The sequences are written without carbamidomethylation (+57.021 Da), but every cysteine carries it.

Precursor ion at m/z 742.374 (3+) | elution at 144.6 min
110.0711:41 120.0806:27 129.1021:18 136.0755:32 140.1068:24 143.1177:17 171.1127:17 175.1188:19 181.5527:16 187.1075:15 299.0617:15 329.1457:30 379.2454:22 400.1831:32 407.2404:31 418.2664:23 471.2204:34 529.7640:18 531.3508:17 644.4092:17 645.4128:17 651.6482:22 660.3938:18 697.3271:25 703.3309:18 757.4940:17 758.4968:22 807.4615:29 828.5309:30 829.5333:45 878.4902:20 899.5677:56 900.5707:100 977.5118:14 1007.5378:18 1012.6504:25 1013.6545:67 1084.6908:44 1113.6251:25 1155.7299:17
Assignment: GIVDQSQQAYQEAFEISK[Propionyl]K (0.35)
Assignments:
ion	m/z
y3	418.2664
y4	531.3508
y5	660.3938
y6	807.4615
y7	878.4902
y8	1007.5378
b2	171.1127
y1-H2O	129.1021
a2	143.1177
imm(F)	120.0806
imm(Y)	136.0755

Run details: The study covers Escherichia coli and Homo sapiens. The sample: strain: A549; material: cells; treatment: no fixation; dose: 1 mM labeling reagent; time: 30 min labeling; medium: Ham's F-12K with 10% FBS. The sample was digested using trypsin. Measured on Orbitrap Eclipse (HCD).